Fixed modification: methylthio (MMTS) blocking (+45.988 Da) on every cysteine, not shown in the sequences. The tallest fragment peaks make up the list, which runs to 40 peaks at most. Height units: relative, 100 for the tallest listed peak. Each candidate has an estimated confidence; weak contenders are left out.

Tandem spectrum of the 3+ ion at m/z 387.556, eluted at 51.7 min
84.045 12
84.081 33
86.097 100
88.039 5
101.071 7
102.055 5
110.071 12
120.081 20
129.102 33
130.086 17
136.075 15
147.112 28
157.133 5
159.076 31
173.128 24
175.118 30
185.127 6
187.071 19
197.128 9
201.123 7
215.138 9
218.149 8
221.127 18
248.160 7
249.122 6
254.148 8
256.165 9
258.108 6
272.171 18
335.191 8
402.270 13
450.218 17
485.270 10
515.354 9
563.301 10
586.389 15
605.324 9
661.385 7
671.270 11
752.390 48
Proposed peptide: IKQDLLDSTK (confident)
Chemical formula: C50H89N13O18
Calculated mass: 1159.6449 Da
Backbone bonds with an ion: 6 of 9
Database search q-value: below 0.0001
Protein's organism: Saccharomyces cerevisiae
Precursor neutral mass: 1159.646 Da
What each peak is: y1 +K = 147.11, y2 +T = 248.16, y3 +S = 335.19, y4 +D = 450.22, y5 +L = 563.30, b4 = 485.27, y1-H2O = 129.10, y1-NH3 = 130.09, imm(Q-NH3) = 84.05, imm(K-NH3) = 84.08, imm(L/I) = 86.10, imm(D) = 88.04, imm(Q) = 101.07

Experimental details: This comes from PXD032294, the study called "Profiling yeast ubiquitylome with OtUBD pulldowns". Material from Saccharomyces cerevisiae was analysed. The sample: material: whole cell lysate, affinity pulldown eluate; medium: YPD; time: mid-exponential phase. Proteolytic enzyme: trypsin. Spectra from Q Exactive.